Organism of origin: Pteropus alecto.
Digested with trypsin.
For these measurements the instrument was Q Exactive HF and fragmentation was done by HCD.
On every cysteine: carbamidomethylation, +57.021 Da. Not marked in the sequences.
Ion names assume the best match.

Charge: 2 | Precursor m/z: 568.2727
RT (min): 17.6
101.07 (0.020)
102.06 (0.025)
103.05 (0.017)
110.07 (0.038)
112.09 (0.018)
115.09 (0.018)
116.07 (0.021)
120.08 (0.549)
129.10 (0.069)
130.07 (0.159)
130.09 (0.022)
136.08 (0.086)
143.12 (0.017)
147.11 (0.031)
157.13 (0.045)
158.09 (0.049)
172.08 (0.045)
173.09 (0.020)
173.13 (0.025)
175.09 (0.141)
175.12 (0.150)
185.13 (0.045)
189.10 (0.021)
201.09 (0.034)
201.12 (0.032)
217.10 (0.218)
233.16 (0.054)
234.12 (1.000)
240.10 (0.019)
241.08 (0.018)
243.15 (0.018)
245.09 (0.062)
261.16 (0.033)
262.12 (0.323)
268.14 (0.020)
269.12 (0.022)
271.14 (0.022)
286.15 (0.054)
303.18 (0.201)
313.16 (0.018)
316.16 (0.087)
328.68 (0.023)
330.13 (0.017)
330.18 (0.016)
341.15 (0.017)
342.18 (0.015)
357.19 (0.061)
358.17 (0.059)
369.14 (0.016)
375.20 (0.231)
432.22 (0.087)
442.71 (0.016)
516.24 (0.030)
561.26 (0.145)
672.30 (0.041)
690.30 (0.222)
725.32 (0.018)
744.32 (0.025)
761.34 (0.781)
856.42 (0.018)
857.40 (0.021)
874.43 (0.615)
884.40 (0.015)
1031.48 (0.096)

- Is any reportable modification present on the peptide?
  Modifications to report: none.

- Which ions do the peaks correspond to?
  {"imm(Q)": 101.07, "imm(E)": 102.06, "imm(R-NH3)": 112.09, "imm(F)": 120.08, "int(LA-CO)": 157.13, "y(1)-NH3": 158.09, "int(AE-CO)": 173.09, "y(1)": 175.12, "int(LA)": 185.13, "int(AE)": 201.09, "int(FL-CO)": 233.16, "a(2)": 234.12, "b(2)-NH3": 245.09, "int(FL)": 261.16, "b(2)": 262.12, "y(2)-NH3": 286.15, "y(2)": 303.18, "int(AEE)": 330.13, "b(3)-H2O": 357.19, "b(3)-NH3": 358.17, "b(3)": 375.20, "y(3)": 432.22, "y(4)": 561.26, "y(5)-H2O": 672.30, "y(5)": 690.30, "y(6)-NH3": 744.32, "y(6)": 761.34, "y(7)-H2O": 856.42, "y(7)-NH3": 857.40, "y(7)": 874.43}

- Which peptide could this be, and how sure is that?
  1) NFLAEEEQR, 99%

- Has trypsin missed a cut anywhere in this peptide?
  The peptide contains none.

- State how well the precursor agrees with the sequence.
  Error in ppm: +0.3 (calculated m/z 568.2726).

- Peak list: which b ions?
  b2 and b3.